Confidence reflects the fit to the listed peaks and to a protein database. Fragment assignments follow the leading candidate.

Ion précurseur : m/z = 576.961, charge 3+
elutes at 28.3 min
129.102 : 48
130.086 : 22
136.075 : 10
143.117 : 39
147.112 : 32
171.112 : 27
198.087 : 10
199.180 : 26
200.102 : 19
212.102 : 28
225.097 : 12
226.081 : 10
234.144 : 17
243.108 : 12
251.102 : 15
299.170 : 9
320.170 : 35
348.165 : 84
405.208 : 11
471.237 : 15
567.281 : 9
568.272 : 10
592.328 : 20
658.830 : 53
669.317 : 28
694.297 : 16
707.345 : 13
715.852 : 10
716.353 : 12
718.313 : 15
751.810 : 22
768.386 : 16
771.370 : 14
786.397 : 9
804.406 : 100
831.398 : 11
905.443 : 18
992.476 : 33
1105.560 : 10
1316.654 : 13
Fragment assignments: 147.11 y1 | 405.21 y4 | 568.27 y5 | 669.32 y6 | 768.39 y7 | 905.44 y8 | 992.48 y9 | 1105.56 y10 | 1316.65 y12 | 658.83 y12 2+ | 715.85 y13 2+ | 171.11 b2 | 299.17 b3 | 129.10 y1-H2O | 130.09 y1-NH3 | 707.35 y13-NH3 2+ | 771.37 y14-NH3 2+ | 143.12 a2 | 200.10 internal AQ | 212.10 internal NP | 225.10 internal SH | 243.11 internal QN | 251.10 internal YS | 136.08 imm(Y) | 716.35 y13 2+ M+1
Matches:
#1 VAQNPNISHVTYSGNK (confidence 0.99)
Formula: C74H117N23O25; Bond coverage: 11 of 15; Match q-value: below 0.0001; Taxon: Sparus aurata

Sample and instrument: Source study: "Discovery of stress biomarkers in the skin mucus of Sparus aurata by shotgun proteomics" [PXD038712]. In terms of species, the sample is from Sparus aurata. For digestion, trypsin was used. These spectra were measured on Q Exactive.